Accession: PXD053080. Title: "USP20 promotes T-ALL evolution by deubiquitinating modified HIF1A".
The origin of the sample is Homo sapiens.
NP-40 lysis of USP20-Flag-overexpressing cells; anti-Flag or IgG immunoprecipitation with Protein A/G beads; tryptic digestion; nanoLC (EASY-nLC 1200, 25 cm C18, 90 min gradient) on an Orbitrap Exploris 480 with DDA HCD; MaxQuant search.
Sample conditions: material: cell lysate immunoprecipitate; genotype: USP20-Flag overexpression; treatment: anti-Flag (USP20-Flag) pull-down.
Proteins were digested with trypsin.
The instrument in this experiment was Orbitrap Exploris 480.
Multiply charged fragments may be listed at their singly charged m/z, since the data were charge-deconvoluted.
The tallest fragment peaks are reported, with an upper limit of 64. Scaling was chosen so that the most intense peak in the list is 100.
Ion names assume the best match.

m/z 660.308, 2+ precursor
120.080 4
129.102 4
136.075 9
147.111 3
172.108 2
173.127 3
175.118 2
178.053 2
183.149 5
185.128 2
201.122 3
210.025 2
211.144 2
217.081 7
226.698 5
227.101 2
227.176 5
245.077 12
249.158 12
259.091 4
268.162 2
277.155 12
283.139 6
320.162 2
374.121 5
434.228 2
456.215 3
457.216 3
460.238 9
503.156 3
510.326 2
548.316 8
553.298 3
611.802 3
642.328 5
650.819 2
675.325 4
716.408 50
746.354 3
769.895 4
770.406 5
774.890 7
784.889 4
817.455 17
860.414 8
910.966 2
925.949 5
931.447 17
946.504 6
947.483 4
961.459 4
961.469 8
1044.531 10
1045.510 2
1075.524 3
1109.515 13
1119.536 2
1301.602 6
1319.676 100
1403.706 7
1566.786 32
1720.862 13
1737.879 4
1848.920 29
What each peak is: y1 +R = 175.12, y4 +PIY = 548.32, y6 +PA = 716.41, y7 +T = 817.46, y8 +E = 946.50, y9 +E = 1075.52, b2 +DE = 245.08, b3 +E = 374.12, b4 +E = 503.16, a2 = 217.08, imm(Y) = 136.08
Top candidate: DEEETPAPIYR - 99%
Chemical formula: C57H86N14O22
Backbone bonds with an ion: 6 of 10
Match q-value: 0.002
Species: Homo sapiens
Observed mass: 1318.601 Da
Residues whose order the peaks leave open: D1-E2, P6-A7, P8-Y10